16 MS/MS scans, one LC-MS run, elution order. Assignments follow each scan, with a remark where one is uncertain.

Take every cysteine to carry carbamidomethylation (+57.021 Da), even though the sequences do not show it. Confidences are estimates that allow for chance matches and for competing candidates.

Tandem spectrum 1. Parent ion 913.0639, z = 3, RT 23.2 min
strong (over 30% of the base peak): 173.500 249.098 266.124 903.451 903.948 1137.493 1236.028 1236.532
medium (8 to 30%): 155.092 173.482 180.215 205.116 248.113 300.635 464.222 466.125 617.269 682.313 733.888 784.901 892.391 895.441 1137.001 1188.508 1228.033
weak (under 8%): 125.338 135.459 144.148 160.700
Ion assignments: 892.39 = y7, 1236.03 = y23^2+, 266.12 = b2 +HQ, 464.22 = b4 +PT, 248.11 = b2-18, 249.10 = b2-17, 1236.53 = y23^2+ M+1
Best hit: HQPTPTSDTSSESSATTEEDDEKTR picked at isotope +1
Estimated confidence: 0.60

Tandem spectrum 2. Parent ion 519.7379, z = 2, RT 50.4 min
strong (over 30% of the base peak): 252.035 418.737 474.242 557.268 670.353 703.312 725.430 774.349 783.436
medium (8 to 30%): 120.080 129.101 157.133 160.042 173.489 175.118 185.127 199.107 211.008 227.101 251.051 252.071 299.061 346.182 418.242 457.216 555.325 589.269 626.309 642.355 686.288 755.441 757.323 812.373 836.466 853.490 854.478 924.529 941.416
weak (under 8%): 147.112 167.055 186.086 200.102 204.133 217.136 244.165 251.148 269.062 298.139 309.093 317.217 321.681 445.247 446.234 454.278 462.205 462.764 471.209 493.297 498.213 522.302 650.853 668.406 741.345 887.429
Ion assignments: 175.12 = y1 +R, 498.21 = y3 +YC, 626.31 = y4 +K, 741.35 = y5 +D, 812.37 = y6 +A, 941.42 = y7 +E, 471.21 = y7^2+, 227.10 = b2 +PE, 298.14 = b3 +A, 462.21 = y7-18^2+, 199.11 = a2
Best hit: PEADKYCR
Estimated confidence: 0.90
Monoisotopic mass: 1037.4600 Da

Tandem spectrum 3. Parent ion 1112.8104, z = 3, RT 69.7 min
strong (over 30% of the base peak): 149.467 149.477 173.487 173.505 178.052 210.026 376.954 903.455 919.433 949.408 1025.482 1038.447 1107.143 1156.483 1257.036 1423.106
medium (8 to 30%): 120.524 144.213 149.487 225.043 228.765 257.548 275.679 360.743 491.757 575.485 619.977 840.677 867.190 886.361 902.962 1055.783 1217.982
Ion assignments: 903.46 = y9, 886.36 = y16^2+, 1156.48 = y21^2+, 1423.11 = y26^2+, 1025.48 = b10, 1107.14 = precursor-17^3+
Best hit: TAMSTPHVAEPAENEHDEQDEN[Deamidated]GAEASAELR
Estimated confidence: 0.55
Next best: TAMSTPHVAEPAEN[Deamidated]EHDEQDENGAEASAELR (prob. 0.05)

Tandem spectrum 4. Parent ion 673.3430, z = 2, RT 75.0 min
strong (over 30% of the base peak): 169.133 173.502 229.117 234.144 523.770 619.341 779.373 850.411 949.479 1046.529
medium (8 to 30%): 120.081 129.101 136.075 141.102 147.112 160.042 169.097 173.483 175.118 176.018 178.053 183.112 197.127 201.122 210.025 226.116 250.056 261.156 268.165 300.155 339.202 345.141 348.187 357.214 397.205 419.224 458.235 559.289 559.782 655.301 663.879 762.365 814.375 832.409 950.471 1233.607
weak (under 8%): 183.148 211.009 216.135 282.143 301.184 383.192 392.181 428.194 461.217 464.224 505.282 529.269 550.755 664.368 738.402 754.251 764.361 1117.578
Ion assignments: 147.11 = y1 +K, 234.14 = y2 +S, 348.19 = y3 +N, 419.22 = y4 +A, 619.34 = y6 +SI, 779.37 = y7 +C, 850.41 = y8 +A, 949.48 = y9 +V, 1046.53 = y10 +P, 523.77 = y10^2+, 1117.58 = y11 +A, 559.29 = y11^2+, 229.12 = b2 +LD, 300.16 = b3 +A, 397.21 = b4 +P, 814.38 = b8, 129.10 = y1-18, 216.14 = y2-18, 832.41 = y8-18, 282.14 = b3-18, 201.12 = a2, 141.10 = internal AP-28, 169.10 = internal AP, 169.13 = internal PV-28, 197.13 = internal PV, 268.17 = internal APV, 339.20 = internal APVA, 383.19 = internal DAPV, 428.19 = internal PVAC
Best hit: LDAPVACSIANSK
Estimated confidence: 0.99
Monoisotopic mass: 1344.6708 Da
Protein match: Stromal membrane-associated protein 2 (Smap2, Q7TN29)

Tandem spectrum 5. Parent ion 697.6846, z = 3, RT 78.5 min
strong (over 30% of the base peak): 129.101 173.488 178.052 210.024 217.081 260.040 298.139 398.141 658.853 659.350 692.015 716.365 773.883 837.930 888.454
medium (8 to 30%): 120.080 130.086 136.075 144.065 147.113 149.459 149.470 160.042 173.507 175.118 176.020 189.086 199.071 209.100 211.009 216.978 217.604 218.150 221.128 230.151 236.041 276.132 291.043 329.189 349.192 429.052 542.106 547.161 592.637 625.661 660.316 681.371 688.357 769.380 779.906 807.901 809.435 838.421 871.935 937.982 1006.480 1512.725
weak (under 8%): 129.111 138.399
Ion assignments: 147.11 = y1 +K, 218.15 = y2 +A, 349.19 = y3 +M, 658.85 = y12^2+, 716.37 = y13^2+ +N[Deamidated], 773.88 = y14^2+ +D, 837.93 = y15^2+ +K, 888.45 = y16^2+ +T, 592.64 = y16^3+, 937.98 = y17^2+ +V, 625.66 = y17^3+, 217.08 = b2 +DT, 660.32 = b6, 807.90 = b15^2+, 871.94 = b16^2+ +Q, 129.10 = y1-18, 130.09 = y1-17, 199.07 = b2-18, 298.14 = b3-18, 189.09 = a2, 692.02 = precursor-17^3+, 659.35 = y12^2+ M+1
Best hit: DTVTKDN[Deamidated]GIRPSSLEQMAK
Estimated confidence: 0.90
Monoisotopic mass: 2090.0314 Da
Protein match: Trifunctional enzyme subunit beta, mitochondrial (Hadhb, Q99JY0)

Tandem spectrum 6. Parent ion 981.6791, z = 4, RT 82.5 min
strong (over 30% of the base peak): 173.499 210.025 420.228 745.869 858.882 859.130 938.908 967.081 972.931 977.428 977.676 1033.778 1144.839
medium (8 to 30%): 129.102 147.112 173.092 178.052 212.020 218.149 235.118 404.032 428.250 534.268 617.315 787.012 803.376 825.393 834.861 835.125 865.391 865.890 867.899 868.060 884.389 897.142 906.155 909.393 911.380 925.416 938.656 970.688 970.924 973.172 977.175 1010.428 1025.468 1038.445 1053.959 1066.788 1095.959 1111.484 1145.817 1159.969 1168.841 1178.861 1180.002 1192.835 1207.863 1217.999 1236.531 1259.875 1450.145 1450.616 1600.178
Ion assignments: 147.11 = y1 +K, 218.15 = y2 +A, 420.23 = y4 +AM, 617.32 = y12^2+, 745.87 = y15^2+ +GAE, 803.38 = y16^2+ +N[Deamidated], 867.90 = y17^2+ +E, 925.42 = y18^2+ +D, 1053.96 = y20^2+ +EQ, 1111.48 = y21^2+ +D, 1180.00 = y22^2+ +H, 787.01 = y22^3+, 1450.15 = y27^2+, 967.08 = y27^3+, 1033.78 = y29^3+ +AE, 1066.79 = y30^3+ +V, 1144.84 = y32^3+ +PH, 938.66 = y35^4+ +MST, 173.09 = b2 +TA, 825.39 = b8, 1025.47 = b10 +AE, 909.39 = b17^2+, 1159.97 = b21^2+, 1168.84 = b33^3+, 1259.88 = b36^3+ +AMA, 129.10 = y1-18, 858.88 = y17-18^2+, 977.18 = precursor-18^4+, 977.43 = precursor-17^4+, 235.12 = internal PH, 534.27 = internal PHVAE, 938.91 = y35^4+ M+1, 977.68 = precursor-17^4+ M+1
Best hit: TAMSTPHVAEPAENEHDEQDEN[Deamidated]GAEASAELRADAMAK
Estimated confidence: 0.90
Monoisotopic mass: 3922.6858 Da
Protein match: Moesin (Msn, P26041)

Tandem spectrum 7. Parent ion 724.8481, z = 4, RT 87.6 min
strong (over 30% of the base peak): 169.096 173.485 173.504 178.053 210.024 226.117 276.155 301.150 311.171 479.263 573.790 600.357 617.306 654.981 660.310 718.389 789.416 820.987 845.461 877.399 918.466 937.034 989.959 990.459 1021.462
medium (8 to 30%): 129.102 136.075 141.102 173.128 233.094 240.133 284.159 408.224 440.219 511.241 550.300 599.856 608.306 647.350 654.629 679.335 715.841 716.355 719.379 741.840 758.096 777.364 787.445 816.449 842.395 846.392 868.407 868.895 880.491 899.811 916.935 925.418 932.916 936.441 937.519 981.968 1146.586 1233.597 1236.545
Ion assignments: no ion series assigned
Best hit: no reliable match

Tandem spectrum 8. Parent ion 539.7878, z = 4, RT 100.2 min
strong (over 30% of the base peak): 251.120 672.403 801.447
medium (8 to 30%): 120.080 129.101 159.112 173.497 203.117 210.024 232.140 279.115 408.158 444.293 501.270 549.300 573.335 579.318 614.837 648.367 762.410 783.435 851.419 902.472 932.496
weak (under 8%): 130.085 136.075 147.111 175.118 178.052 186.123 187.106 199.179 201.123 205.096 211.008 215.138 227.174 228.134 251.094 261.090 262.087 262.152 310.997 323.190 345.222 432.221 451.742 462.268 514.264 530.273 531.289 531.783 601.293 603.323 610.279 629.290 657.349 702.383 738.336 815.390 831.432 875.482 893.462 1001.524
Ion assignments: 175.12 = y1 +R, 232.14 = y2 +G, 603.32 = y5 +QKN[Deamidated], 702.38 = y6 +V, 831.43 = y7 +E, 902.47 = y8 +A, 451.74 = y8^2+, 1001.52 = y9 +V, 501.27 = y9^2+, 579.32 = y11^2+ +GV, 614.84 = y12^2+ +A, 657.35 = y19^3+, 187.11 = b2 +SV, 815.39 = b8, 159.11 = a2
Best hit: SVGKANEELAGVVAEVQKN[Deamidated]GR
Estimated confidence: 0.98
Monoisotopic mass: 2155.1233 Da
Protein match: Arginase-1 (Arg1, Q61176)

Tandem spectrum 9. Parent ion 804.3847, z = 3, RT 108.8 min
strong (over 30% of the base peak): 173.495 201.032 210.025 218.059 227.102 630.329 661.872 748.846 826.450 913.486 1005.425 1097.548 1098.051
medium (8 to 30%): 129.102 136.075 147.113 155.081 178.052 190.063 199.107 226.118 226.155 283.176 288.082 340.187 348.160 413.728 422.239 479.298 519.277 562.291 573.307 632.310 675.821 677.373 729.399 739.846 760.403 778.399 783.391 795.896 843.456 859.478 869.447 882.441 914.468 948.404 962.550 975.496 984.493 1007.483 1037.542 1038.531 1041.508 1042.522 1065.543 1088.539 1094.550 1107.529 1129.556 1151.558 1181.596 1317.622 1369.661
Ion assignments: 348.16 = y3 +PTM, 573.31 = y5 +PK, 630.33 = y6 +G, 729.40 = y7 +V, 826.45 = y8 +P, 413.73 = y8^2+, 913.49 = y9 +S, 1042.52 = y10 +E, 1129.56 = y11 +S, 1317.62 = y13 +GM, 984.49 = y19^2+, 1097.55 = y21^2+ +PE, 218.06 = b2 +GC, 1151.56 = b11, 975.50 = y19-18^2+, 1088.54 = y21-18^2+, 190.06 = a2, 283.18 = internal GPK, 340.19 = internal PEI, 479.30 = internal PVGPK, 1098.05 = y21^2+ M+1
Best hit: GCPEIISHTVGMSESPVGPKPTM
Estimated confidence: 0.99
Monoisotopic mass: 2410.1331 Da
Protein match: Tensin-3 (Tns3, Q5SSZ5)

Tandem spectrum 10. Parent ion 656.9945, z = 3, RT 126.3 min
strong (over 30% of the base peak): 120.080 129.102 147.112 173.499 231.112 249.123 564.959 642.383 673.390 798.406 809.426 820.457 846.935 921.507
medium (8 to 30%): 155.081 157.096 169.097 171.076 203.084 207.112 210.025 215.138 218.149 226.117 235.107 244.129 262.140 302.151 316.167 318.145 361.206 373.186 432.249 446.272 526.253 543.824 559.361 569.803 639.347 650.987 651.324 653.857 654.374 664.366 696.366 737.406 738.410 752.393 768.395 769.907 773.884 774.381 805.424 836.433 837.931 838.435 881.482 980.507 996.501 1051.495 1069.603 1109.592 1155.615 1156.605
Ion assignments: 147.11 = y1 +K, 262.14 = y2 +D, 361.21 = y3 +V, 432.25 = y4 +A, 642.38 = y6 +PL, 696.37 = y12^2+, 769.91 = y13^2+ +F, 798.41 = y14^2+ +G, 846.94 = y15^2+ +P, 564.96 = y15^3+, 129.10 = y1-18, 244.13 = y2-18, 1109.59 = y10-18, 837.93 = y15-18^2+, 838.44 = y15-17^2+, 249.12 = a2, 650.99 = precursor-18^3+, 651.32 = precursor-17^3+, 302.15 = internal FPG, 120.08 = immonium F
Best hit: EFPGFLENQKDPLAVDK plus a sodium ion in place of a proton (+21.982 Da), site not determined
Estimated confidence: 0.90
Protein match: Protein S100-A10 (S100a10, P08207)

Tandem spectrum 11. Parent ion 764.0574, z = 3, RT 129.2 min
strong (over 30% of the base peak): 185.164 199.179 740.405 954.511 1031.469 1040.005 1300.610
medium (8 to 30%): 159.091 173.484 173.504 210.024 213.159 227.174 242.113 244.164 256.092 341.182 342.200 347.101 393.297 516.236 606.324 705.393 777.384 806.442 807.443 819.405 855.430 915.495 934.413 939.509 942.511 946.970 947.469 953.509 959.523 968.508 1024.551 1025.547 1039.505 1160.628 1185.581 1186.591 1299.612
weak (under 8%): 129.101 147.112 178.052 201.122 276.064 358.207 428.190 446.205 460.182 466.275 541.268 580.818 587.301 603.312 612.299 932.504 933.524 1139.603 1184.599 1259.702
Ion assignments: 147.11 = y1 +K, 603.31 = y6, 934.41 = y9 +DSE, 1031.47 = y10 +P, 516.24 = y10^2+, 946.97 = y19^2+, 1039.51 = y21^2+ +GQ, 213.16 = b2 +LV, 1160.63 = b12, 1259.70 = b13 +V, 129.10 = y1-18, 201.12 = y2-17, 185.16 = a2, 947.47 = y19^2+ M+1, 1040.01 = y21^2+ M+1
Best hit: LVGQGATAVLLDVPDSEGEAQAK, carrying a sodium ion in place of a proton (+21.982 Da) at an undetermined site
Estimated confidence: 0.40

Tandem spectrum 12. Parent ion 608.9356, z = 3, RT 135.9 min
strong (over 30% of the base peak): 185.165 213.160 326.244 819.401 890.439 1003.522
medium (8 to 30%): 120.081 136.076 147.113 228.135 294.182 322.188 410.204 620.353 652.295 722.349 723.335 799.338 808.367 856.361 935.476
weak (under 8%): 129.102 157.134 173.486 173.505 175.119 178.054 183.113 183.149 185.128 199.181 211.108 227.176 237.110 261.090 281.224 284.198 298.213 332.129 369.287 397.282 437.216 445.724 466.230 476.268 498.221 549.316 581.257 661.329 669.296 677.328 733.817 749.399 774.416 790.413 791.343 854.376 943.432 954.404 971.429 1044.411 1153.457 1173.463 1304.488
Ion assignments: no ion series assigned
Best hit: not identified

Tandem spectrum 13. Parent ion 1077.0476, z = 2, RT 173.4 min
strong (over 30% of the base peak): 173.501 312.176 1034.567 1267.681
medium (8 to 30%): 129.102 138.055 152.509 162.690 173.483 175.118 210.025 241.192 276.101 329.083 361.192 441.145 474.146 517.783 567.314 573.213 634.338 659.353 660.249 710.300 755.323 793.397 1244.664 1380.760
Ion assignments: 175.12 = y1 +R, 312.18 = y2 +H, 1267.68 = y11, 634.34 = y11^2+, 1380.76 = y12 +I, 474.15 = b4, 573.21 = b5 +V, 660.25 = b6 +S, 755.32 = b7-18
Best hit: N[Deamidated]NEDVSIIPPLFTVSVDHR
Estimated confidence: 0.60
Next best: NN[Deamidated]EDVSIIPPLFTVSVDHR (prob. 0.25)
Protein match: Translocon-associated protein subunit delta (Ssr4, Q62186)

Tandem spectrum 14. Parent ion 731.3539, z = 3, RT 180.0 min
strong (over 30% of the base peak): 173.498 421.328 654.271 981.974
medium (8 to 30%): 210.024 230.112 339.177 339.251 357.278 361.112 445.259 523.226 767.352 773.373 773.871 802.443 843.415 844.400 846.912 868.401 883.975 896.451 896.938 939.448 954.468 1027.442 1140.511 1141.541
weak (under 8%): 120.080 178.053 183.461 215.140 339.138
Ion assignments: 523.23 = y4, 654.27 = y5 +M, 767.35 = y6 +L, 868.40 = y7 +T, 939.45 = y8 +A, 773.37 = y14^2+, 846.91 = y15^2+ +F, 896.45 = y16^2+ +V, 981.97 = y18^2+ +GN, 230.11 = b2 +TQ, 1027.44 = b10, 1140.51 = b11 +I, 215.14 = internal TL, 120.08 = immonium F, 773.87 = y14^2+ M+1
Best hit: TQGNVFATDAILATLMSCTR and a sodium ion in place of a proton (+21.982 Da), position not fixed by the fragments
Estimated confidence: 0.90
Protein match: Eukaryotic translation initiation factor 3 subunit D (Eif3d, O70194)

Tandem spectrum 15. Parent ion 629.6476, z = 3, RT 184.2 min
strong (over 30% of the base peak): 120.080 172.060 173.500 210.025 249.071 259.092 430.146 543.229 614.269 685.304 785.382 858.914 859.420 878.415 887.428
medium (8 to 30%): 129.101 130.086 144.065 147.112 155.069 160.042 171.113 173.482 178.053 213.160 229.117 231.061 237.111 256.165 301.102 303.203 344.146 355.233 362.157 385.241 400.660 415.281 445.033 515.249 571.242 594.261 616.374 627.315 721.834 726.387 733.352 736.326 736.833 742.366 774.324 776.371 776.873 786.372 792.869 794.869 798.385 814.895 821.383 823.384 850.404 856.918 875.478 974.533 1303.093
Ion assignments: 147.11 = y1 +K, 303.20 = y3 +GV, 616.37 = y6 +VVD, 875.48 = y8 +QM, 974.53 = y9 +V, 785.38 = y14^2+, 858.91 = y15^2+ +F, 887.43 = y16^2+ +G, 171.11 = b2 +LG, 129.10 = y1-18, 130.09 = y1-17, 733.35 = y13-17^2+, 776.37 = y14-18^2+, 776.87 = y14-17^2+, 850.40 = y15-17^2+, 878.42 = y16-18^2+, 120.08 = immonium F, 859.42 = y15^2+ M+1
Best hit: LGFSEVELVQMVVDGVK with a calcium ion in place of two protons (+37.947 Da) (unlocalised)
Estimated confidence: 0.90
Protein match: Creatine kinase B-type (Ckb, Q04447)

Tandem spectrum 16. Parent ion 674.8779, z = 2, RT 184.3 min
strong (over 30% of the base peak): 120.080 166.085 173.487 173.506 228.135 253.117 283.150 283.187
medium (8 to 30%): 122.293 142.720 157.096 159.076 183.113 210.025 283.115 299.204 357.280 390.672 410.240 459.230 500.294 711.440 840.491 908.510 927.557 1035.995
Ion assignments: 166.09 = y1 +F, 253.12 = y2 +S, 157.10 = b2 +VG, 228.14 = b3 +A, 711.44 = b8, 908.51 = b10-18, 120.08 = immonium F
Best hit: VGAVASLIQSVASF
Estimated confidence: 0.90
Monoisotopic mass: 1347.7398 Da
Protein match: Carboxypeptidase Q (Cpq, Q9WVJ3)

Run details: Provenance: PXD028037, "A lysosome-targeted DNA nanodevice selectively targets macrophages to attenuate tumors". The sample under study is from Mus musculus. Digest: trypsin. The mass spectrometer used was Orbitrap Fusion Lumos, with HCD as the fragmentation method.